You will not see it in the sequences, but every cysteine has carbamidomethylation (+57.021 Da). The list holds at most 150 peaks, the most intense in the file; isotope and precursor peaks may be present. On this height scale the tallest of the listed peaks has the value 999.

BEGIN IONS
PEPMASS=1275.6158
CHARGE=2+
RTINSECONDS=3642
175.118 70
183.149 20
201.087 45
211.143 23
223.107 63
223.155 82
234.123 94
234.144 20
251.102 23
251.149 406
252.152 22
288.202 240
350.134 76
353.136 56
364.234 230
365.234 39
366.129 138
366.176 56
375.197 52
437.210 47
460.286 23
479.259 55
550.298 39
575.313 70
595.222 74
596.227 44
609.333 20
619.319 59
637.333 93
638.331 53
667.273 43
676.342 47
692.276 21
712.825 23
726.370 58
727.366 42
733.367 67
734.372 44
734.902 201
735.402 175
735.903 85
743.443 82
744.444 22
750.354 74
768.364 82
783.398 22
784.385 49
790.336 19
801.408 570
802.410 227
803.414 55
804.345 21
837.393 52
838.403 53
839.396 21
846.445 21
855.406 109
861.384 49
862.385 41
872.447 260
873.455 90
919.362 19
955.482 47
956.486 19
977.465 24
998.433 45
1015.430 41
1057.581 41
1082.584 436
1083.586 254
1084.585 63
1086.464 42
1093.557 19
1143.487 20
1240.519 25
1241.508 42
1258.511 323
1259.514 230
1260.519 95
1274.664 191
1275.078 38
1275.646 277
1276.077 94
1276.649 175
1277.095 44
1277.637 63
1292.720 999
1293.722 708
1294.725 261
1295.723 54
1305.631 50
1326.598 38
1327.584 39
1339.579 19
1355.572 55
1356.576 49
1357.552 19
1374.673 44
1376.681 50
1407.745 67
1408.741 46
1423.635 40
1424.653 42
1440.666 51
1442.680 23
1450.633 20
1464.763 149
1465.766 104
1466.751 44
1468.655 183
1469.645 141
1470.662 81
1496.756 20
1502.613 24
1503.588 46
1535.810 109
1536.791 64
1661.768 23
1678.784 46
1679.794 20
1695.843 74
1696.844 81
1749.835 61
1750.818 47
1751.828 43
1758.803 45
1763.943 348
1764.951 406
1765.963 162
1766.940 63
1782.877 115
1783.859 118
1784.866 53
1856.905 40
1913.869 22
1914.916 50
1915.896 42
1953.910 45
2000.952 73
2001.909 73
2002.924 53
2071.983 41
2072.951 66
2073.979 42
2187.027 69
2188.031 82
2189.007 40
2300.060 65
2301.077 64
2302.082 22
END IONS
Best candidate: IHLDASMSCAGDPIPLAPETVAER 0.99
Calculated mass: 2549.2254 Da | Error: -3.3 ppm | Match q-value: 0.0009 | Observed mass: 2549.217 Da | Stretches of unproven order: I1-H2, P15-L16, P18-E19, T20-V21, A22-E23
Identified fragments: 175.12 -> y1 | 183.15 -> internal PI-CO | 201.09 -> internal AE | 211.14 -> internal PI | 223.16 -> a2 | 251.15 -> b2 | 252.15 -> b2 isotope | 364.23 -> b3 | 365.23 -> b3 isotope | 366.18 -> internal HLD | 375.20 -> y3 | 437.21 -> internal HLDA | 479.26 -> b4 | 550.30 -> b5 | 575.31 -> y5 | 609.33 -> a6 | 619.32 -> b6-H2O | 637.33 -> b6 | 638.33 -> b6 isotope | 750.35 -> b7-H2O | 768.36 -> b7 | 783.40 -> y7-H2O | 784.39 -> y7-NH3 | 801.41 -> y7 | 802.41 -> y7 isotope | 803.41 -> y7 2nd isotope | 837.39 -> b8-H2O | 838.40 -> b8-H2O isotope | 855.41 -> b8 | 872.45 -> y8 | 873.46 -> y8 isotope | 1015.43 -> b9 | 1082.58 -> y10 | 1083.59 -> y10 isotope | 1084.59 -> y10 2nd isotope | 1086.46 -> b10 | 1143.49 -> b11 | 1240.52 -> b12-H2O | 1258.51 -> b12 | 1259.51 -> b12 isotope | 1260.52 -> b12 2nd isotope | 1292.72 -> y12 | 1293.72 -> y12 isotope | 1294.73 -> y12 2nd isotope | 1295.72 -> y12 3rd isotope | 1355.57 -> b13 | 1356.58 -> b13 isotope | 1407.75 -> y13 | 1408.74 -> y13 isotope | 1440.67 -> a14 | 1450.63 -> b14-H2O | 1464.76 -> y14 | 1465.77 -> y14 isotope | 1468.66 -> b14 | 1535.81 -> y15 | 1678.78 -> b16 | 1679.79 -> b16 isotope | 1695.84 -> y16 | 1696.84 -> y16 isotope | 1749.84 -> b17 | 1782.88 -> y17 | 2000.95 -> y19 | 2071.98 -> y20 | 2187.03 -> y21 | 2188.03 -> y21 isotope | 2300.06 -> y22 | 2301.08 -> y22 isotope | 2302.08 -> y22 2nd isotope

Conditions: Peptides were produced with trypsin as the protease. These are HCD spectra acquired on Q Exactive HF.